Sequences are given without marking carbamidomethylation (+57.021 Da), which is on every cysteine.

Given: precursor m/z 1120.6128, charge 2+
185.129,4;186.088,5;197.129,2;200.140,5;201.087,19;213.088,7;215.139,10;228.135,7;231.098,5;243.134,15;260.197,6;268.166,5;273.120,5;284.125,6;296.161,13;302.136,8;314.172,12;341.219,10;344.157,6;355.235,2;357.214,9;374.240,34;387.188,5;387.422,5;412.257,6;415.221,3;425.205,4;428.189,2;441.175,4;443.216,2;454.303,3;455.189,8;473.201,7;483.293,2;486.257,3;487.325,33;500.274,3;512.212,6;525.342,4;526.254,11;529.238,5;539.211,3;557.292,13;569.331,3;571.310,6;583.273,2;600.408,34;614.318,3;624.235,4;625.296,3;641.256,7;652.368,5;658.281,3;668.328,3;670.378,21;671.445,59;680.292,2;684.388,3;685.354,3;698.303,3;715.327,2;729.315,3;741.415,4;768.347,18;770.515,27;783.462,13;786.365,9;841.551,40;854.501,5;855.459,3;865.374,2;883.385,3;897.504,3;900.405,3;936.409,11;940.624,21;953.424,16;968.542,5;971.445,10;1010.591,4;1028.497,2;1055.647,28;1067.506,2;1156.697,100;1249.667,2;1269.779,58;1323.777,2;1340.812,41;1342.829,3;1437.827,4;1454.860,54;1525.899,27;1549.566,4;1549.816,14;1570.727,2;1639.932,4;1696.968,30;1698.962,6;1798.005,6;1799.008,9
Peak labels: y2 +IK at 260.20 | y3 +N at 374.24 | y4 +I at 487.33 | y5 +L at 600.41 | y6 +A at 671.45 | y7 +V at 770.52 | y8 +A at 841.55 | y9 +V at 940.62 | y10 +D at 1055.65 | y11 +T at 1156.70 | y12 +I at 1269.78 | y13 +A at 1340.81 | y14 +N at 1454.86 | y15 +A at 1525.90 | y16 +N at 1639.93 | y17 +G at 1696.97 | y18 +T at 1798.01 | b2 +EL at 243.13 | b3 +A at 314.17 | b4 +E at 443.22 | b7 +TGN at 715.33 | b8 +A at 786.37 | b9 +N at 900.41 | b10 +A at 971.45 | y3-NH3 at 357.21 | y14-NH3 at 1437.83 | b3-H2O at 296.16 | b4-H2O at 425.21 | b5-H2O at 526.25 | b6-H2O at 583.27 | b7-NH3 at 698.30 | b8-H2O at 768.35 | b9-NH3 at 883.39 | b11-NH3 at 1067.51 | a2 at 215.14 | a4 at 415.22 | internal LA at 185.13 | internal NA at 186.09 | internal IN-CO at 200.14 | internal AE at 201.09 | internal ET-H2O at 213.09 | internal IN at 228.14 | internal ET at 231.10 | internal TGN at 273.12 | internal AET-H2O at 284.13 | internal AET at 302.14 | internal LIN at 341.22 | internal TGNA at 344.16 | internal AVAL at 355.24 | internal TDVA at 387.19 | internal ALIN at 412.26 | internal LINI at 454.30 | y18 isotope at 1799.01
Rank 1: ELAETGNANAITDVAVALINIK
P(correct): 99%
Next best: nothing close
Modified residues: none; Elemental formula: C97H166N26O34; Monoisotopic mass: 2239.2060 Da; Precursor mass error: +2.3 ppm; Measured neutral mass: 2239.211 Da

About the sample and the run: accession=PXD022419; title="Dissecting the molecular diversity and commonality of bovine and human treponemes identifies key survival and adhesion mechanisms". The peptides result from digestion with trypsin. Acquisition was done on Q Exactive.